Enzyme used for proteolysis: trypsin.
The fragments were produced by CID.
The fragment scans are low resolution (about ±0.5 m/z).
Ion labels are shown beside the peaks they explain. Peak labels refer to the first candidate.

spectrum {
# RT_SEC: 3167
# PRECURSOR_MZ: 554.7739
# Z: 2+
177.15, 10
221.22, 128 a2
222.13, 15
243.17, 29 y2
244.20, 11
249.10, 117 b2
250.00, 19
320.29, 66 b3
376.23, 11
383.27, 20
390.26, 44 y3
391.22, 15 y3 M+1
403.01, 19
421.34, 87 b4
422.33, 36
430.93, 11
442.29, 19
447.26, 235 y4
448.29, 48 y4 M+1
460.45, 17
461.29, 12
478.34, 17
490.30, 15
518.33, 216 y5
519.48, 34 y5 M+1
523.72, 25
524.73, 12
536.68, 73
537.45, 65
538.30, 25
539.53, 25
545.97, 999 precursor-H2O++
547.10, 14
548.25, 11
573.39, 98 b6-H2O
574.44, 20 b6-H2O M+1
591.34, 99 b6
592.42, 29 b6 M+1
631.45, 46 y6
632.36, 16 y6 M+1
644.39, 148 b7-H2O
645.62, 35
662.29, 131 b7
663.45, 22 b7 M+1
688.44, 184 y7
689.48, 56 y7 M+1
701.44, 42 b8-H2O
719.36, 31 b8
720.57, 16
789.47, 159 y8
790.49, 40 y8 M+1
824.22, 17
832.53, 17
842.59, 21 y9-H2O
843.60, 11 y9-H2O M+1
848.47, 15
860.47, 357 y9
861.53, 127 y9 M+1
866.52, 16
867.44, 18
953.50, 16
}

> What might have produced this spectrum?
TFATGIAGFSH 99%

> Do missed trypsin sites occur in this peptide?
None.

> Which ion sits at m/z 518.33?
m/z 518.33, ion y5, the last 5 residues (AGFSH), charge 1+.

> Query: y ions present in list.
y2, y3, y4, y5, y6, y7, y8 and y9.

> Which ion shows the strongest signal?
It is precursor-H2O++ at m/z 545.97: the whole peptide after loss of water.